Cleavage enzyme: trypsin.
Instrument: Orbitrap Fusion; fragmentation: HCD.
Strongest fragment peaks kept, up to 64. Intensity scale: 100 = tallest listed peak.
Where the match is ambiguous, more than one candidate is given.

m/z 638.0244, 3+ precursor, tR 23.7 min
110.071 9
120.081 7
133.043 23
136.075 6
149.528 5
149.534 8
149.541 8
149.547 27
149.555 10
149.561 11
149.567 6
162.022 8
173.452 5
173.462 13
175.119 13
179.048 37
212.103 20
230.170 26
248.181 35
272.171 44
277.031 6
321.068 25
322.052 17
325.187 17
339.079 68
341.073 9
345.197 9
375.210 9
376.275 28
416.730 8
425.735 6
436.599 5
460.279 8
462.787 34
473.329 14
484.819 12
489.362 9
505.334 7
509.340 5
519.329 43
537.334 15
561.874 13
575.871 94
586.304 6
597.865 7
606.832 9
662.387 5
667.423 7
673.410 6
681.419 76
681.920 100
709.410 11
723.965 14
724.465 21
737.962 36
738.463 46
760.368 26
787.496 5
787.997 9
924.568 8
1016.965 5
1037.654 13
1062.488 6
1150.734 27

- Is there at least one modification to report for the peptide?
  Yes, it is modified: a TMT 6/10/11-plex tag on the N-terminus, a TMT 6/10/11-plex tag on K1, carbamidomethylation on C11 and carbamidomethylation on C12.

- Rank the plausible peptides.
  1) [TMT6plex]-K[TMT6plex]AHEILPNLVC[Carbamidomethyl]C[Carbamidomethyl] - high, 99%

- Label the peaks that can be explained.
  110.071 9 immonium H
120.081 7 ?
133.043 23 immonium C(cam)
136.075 6 ?
149.528 5 ?
149.534 8 ?
149.541 8 ?
149.547 27 ?
149.555 10 ?
149.561 11 ?
149.567 6 ?
162.022 8 ?
173.452 5 ?
173.462 13 ?
175.119 13 ?
179.048 37 y1
212.103 20 ?
230.170 26 whole tag
248.181 35 ?
272.171 44 ?
277.031 6 ?
321.068 25 y2-H2O
322.052 17 ?
325.187 17 int(LPN)
339.079 68 y2
341.073 9 ?
345.197 9 ?
375.210 9 ?
376.275 28 ?
416.730 8 ?
425.735 6 ?
436.599 5 ?
460.279 8 ?
462.787 34 b4²⁺
473.329 14 ?
484.819 12 ?
489.362 9 ?
505.334 7 ?
509.340 5 ?
519.329 43 b5²⁺
537.334 15 ?
561.874 13 ?
575.871 94 b6²⁺
586.304 6 ?
597.865 7 ?
606.832 9 ?
662.387 5 ?
667.423 7 ?
673.410 6 ?
681.419 76 b8²⁺
681.920 100 b8²⁺ 13C
709.410 11 ?
723.965 14 ?
724.465 21 ?
737.962 36 b9²⁺
738.463 46 b9²⁺ 13C
760.368 26 ?
787.496 5 b10²⁺
787.997 9 b10²⁺ 13C
924.568 8 b4
1016.965 5 ?
1037.654 13 b5
1062.488 6 ?
1150.734 27 b6

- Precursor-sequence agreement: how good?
  The calculated m/z comes out at 638.0231, for an error of +2.0 ppm.